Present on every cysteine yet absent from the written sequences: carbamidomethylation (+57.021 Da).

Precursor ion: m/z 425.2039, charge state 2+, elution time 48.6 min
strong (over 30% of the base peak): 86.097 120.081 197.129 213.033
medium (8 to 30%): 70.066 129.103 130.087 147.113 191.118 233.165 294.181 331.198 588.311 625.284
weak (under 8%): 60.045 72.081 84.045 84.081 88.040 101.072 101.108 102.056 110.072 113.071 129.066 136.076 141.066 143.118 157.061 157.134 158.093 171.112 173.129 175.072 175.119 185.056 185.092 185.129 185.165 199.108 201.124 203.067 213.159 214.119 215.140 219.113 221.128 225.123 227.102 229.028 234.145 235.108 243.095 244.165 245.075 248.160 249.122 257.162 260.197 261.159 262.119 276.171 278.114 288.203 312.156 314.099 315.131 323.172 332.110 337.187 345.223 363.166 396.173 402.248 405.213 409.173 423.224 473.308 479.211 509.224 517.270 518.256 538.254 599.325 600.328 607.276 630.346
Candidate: VPDDEFK
Est. probability: 95%
Modified residues: none; Intensity explained: 33%; Bond coverage: 5 of 6; Source protein: Exonuclease mut-7 (mut-7, P34607); Protein positions: 872-878; Observed mass: 848.393 Da
Interpreted peaks: 147.113 is y1, 294.181 is y2, 423.224 is y3, 538.254 is y4, 197.129 is b2, 312.156 is b3, 129.103 is y1-18, 130.087 is y1-17, 276.171 is y2-18, 405.213 is y3-18, 409.173 is b4-18, 70.066 is immonium P, 72.081 is immonium V, 84.045 is immonium E-18, 84.081 is immonium K-17, 88.040 is immonium D, 101.108 is immonium K, 102.056 is immonium E, 120.081 is immonium F

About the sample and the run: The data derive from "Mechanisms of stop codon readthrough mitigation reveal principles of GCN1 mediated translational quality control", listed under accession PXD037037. Organisms in this study: Caenorhabditis elegans and Homo sapiens. The protein sample was treated with trypsin for digestion. MS instrument: Q Exactive HF | fragmentation: HCD.